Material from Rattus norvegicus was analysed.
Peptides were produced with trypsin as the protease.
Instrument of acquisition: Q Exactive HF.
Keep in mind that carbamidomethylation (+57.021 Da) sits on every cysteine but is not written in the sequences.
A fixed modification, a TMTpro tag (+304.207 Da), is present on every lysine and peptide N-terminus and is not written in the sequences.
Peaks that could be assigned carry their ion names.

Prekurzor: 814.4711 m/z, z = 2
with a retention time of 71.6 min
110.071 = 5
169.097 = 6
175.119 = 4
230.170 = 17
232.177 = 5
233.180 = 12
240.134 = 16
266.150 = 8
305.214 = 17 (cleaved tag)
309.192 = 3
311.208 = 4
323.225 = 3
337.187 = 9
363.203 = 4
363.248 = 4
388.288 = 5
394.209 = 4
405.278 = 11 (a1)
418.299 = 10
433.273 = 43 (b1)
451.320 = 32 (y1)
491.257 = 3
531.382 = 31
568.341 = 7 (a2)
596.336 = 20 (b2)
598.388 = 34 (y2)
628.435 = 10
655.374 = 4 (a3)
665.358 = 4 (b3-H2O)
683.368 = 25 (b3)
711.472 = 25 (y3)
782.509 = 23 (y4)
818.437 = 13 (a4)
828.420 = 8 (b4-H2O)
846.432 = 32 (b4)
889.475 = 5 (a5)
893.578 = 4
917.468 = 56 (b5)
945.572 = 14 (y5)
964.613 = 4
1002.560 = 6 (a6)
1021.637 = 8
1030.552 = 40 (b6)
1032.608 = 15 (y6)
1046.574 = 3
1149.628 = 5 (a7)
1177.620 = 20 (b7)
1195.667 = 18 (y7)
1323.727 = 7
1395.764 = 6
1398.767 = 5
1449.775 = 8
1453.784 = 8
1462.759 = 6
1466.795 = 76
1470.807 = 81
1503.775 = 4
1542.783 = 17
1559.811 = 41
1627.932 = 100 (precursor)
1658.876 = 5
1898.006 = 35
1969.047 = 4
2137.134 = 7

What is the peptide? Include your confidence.
QYSYALFK, probability 0.99

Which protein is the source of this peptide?
Potassium/sodium hyperpolarization-activated cyclic nucleotide-gated channel 1 (Hcn1, Q9JKB0), residues 333 to 340 (other genes whose proteins hold it: 1).

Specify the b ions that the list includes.
b1, b2, b3, b4, b5, b6 and b7.